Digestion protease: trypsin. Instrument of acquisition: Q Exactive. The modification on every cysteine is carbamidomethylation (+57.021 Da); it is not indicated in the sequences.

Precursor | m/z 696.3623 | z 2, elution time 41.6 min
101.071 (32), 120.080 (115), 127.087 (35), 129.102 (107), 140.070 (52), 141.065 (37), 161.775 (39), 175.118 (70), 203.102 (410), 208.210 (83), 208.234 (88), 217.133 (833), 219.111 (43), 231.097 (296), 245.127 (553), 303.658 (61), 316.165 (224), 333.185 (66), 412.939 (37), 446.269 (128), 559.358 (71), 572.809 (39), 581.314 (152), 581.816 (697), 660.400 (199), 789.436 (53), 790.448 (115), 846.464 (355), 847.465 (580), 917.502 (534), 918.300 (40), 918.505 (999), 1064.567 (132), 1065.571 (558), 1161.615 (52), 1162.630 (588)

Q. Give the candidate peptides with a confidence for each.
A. TEPFAGETLLSAR (prob. 99%)

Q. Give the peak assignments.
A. 175.118 -> y(1) +R, 333.185 -> y(3) +SA, 446.269 -> y(4) +L, 559.358 -> y(5) +L, 660.400 -> y(6) +T, 789.436 -> y(7) +E, 846.464 -> y(8) +G, 917.502 -> y(9) +A, 1064.567 -> y(10) +F, 1161.615 -> y(11) +P, 581.314 -> y(11)^2, 231.097 -> b(2) +TE, 316.165 -> y(3)-NH3, 572.809 -> y(11)-NH3^2, 203.102 -> a(2), 120.080 -> immonium F

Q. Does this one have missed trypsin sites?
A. Zero missed sites.

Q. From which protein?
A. Molybdopterin molybdenumtransferase (WT26_26030, A0A1B4Q4C0, Burkholderia cepacia), residues 546 to 558 (other genes whose proteins hold it: 9).

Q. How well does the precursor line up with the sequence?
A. The calculated m/z comes out at 696.3619, for an error of +0.6 ppm.

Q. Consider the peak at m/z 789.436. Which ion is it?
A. The ion observed at m/z 789.436 is y(7). It represents the last 7 residues (ETLLSAR), charge 1+.